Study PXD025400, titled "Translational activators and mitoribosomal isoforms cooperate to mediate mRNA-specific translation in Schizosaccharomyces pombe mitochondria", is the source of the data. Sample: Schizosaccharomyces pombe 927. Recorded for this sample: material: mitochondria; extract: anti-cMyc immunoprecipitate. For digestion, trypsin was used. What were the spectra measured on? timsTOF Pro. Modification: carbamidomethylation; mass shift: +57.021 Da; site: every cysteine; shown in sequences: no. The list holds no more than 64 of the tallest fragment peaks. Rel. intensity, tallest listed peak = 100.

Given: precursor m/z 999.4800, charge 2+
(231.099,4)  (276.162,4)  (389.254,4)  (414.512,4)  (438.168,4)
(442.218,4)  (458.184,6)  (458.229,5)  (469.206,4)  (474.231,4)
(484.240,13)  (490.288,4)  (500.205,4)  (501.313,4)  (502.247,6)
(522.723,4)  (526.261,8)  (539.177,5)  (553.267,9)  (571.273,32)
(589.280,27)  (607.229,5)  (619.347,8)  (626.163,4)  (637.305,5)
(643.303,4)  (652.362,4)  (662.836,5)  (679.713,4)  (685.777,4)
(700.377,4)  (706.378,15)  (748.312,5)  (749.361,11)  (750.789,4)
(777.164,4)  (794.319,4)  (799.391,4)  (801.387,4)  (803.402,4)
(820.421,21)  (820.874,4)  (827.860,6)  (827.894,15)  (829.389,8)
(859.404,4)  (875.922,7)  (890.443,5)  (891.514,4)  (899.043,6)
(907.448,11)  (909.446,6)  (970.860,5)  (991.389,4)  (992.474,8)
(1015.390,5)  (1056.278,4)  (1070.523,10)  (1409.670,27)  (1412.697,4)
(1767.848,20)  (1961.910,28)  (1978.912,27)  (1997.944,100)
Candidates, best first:
  ETIGTSPNQYSNSETITR: very high, 99%
Mods: none; Molecular formula: C82H132N24O34; Intensity explained: 56%; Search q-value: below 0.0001; Source protein: Vacuolar protein sorting-associated protein 26 (vps26, Q10243); Location: 211-228; Observed mass: 1996.945 Da
Identified fragments: 276.16 is y2 +TR, 389.25 is y3 +I, 619.35 is y5 +ET, 706.38 is y6 +S, 820.42 is y7 +N, 907.45 is y8 +S, 1070.52 is y9 +Y, 1409.67 is y12 +PNQ, 799.39 is y14 2+ +TS, 827.89 is y15 2+ +G, 1767.85 is y16 +I, 231.10 is b2 +ET, 502.25 is b5 +IGT, 589.28 is b6 +S, 803.40 is y7-NH3, 890.44 is y8-NH3, 875.92 is y16-NH3 2+, 484.24 is b5-H2O, 571.27 is b6-H2O, 1997.94 is parent